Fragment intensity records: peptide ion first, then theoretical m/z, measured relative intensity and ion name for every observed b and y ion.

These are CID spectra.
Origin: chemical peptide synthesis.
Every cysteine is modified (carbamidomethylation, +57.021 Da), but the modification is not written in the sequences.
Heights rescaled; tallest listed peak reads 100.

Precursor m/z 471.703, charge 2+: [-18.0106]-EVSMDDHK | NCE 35
147.113 ... 6% y_1
211.108 ... 5% b_2
284.172 ... 27% y_2
298.140 ... 29% b_3
323.137 ... 9% y_5^2
366.653 ... 100% y_6^2
398.650 ... 1% b_7^2
399.199 ... 24% y_3
416.187 ... 2% y_7^2
429.180 ... 5% b_4
514.226 ... 84% y_4
544.207 ... 4% b_5
645.266 ... 28% y_5
659.234 ... 1% b_6
732.298 ... 21% y_6
796.293 ... 19% b_7

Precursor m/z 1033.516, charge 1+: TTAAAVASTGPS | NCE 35
416.214 ... 5% b_5
448.204 ... 5% y_5
515.282 ... 32% b_6
519.241 ... 29% y_6
586.320 ... 92% b_7
618.309 ... 16% y_7
673.352 ... 29% b_8
689.346 ... 13% y_8
760.384 ... 16% y_9
774.399 ... 47% b_9
831.421 ... 100% y_10
928.473 ... 39% b_11

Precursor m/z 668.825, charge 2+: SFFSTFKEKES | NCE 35
235.092 ... 4% y_2
363.187 ... 2% y_3
382.176 ... 6% b_3
434.724 ... 1% y_7^2
469.208 ... 2% b_4
478.240 ... 1% y_8^2
492.230 ... 5% y_4
551.782 ... 30% b_9^2
570.256 ... 1% b_5
616.303 ... 100% b_10^2
620.325 ... 8% y_5
625.309 ... 4% y_10^2
717.324 ... 1% b_6
767.393 ... 5% y_6
868.441 ... 7% y_7
955.473 ... 26% y_8
974.462 ... 4% b_8
1102.542 ... 11% y_9

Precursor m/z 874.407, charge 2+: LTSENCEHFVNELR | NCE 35
288.203 ... 11% y_2
417.246 ... 9% y_3
431.214 ... 4% b_4
457.746 ... 3% y_7^2
486.198 ... 4% b_8^2
522.267 ... 2% y_8^2
531.289 ... 48% y_4
545.257 ... 6% b_5
559.732 ... 3% b_9^2
602.282 ... 5% y_9^2
609.266 ... 2% b_10^2
630.357 ... 48% y_5
659.304 ... 43% y_10^2
666.288 ... 3% b_11^2
705.287 ... 6% b_6
723.825 ... 15% y_11^2
730.809 ... 3% b_12^2
767.341 ... 100% y_12^2
777.425 ... 63% y_6
787.351 ... 9% b_13^2
817.865 ... 19% y_13^2
834.330 ... 19% b_7
914.484 ... 52% y_7
971.389 ... 26% b_8
1043.527 ... 19% y_8
1118.457 ... 22% b_9
1203.557 ... 19% y_9
1217.526 ... 34% b_10
1317.600 ... 13% y_10
1331.568 ... 8% b_11
1446.643 ... 2% y_11
1460.611 ... 15% b_12
1533.675 ... 5% y_12
1573.695 ... 18% b_13

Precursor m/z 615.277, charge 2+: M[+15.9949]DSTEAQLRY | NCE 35
182.081 ... 2% y_1
263.070 ... 17% b_2
338.182 ... 24% y_2
350.102 ... 5% b_3
451.149 ... 25% b_4
484.246 ... 2% y_8^2
524.740 ... 100% b_9^2
541.759 ... 2% y_9^2
579.325 ... 23% y_4
580.192 ... 12% b_5
650.362 ... 26% y_5
651.229 ... 10% b_6
779.405 ... 23% y_6
880.452 ... 15% y_7
892.372 ... 9% b_8
967.484 ... 14% y_8
1048.473 ... 4% b_9
1082.511 ... 2% y_9

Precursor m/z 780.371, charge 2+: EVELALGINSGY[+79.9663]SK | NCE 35
234.145 ... 5% y_2
358.161 ... 6% b_3
453.192 ... 15% y_8^2
471.245 ... 5% b_4
477.174 ... 13% y_3
509.734 ... 2% y_9^2
534.196 ... 8% y_4
542.282 ... 23% b_5
601.794 ... 3% y_11^2
621.228 ... 19% y_5
655.366 ... 36% b_6
666.316 ... 10% y_12^2
712.388 ... 20% b_7
735.271 ... 60% y_6
825.472 ... 24% b_8
848.355 ... 19% y_7
905.376 ... 100% y_8
939.515 ... 4% b_9
1018.461 ... 40% y_9
1026.547 ... 4% b_10
1083.568 ... 5% b_11
1089.498 ... 26% y_10
1202.582 ... 8% y_11
1326.598 ... 12% b_12
1331.624 ... 3% y_12
1413.630 ... 2% b_13